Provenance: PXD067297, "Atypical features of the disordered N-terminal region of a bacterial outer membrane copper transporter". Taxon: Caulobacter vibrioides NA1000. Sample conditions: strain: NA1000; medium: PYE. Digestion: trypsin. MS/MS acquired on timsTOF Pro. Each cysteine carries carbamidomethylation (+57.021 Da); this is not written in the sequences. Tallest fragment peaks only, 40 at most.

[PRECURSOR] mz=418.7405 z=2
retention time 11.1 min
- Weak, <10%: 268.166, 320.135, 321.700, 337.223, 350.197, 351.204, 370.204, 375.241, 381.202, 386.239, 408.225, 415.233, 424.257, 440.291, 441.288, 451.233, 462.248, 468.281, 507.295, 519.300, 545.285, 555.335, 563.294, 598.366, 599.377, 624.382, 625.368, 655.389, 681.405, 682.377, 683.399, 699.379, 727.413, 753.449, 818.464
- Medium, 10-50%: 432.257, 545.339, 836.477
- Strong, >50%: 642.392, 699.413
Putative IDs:
* HGPIGTVR, 0.99
PTMs: none
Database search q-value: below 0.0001
Measured neutral mass: 835.466 Da
Residues whose order the peaks leave open: V7-R8
Fragment ions: 432.257 -> y4; 545.339 -> y5; 642.392 -> y6; 321.700 -> y6++; 699.413 -> y7; 462.248 -> b5; 563.294 -> b6; 415.233 -> y4-NH3; 624.382 -> y6-H2O; 625.368 -> y6-NH3; 681.405 -> y7-H2O; 545.285 -> b6-H2O; 836.477 -> p; 268.166 -> int(GPI); 468.281 -> int(PIGTV)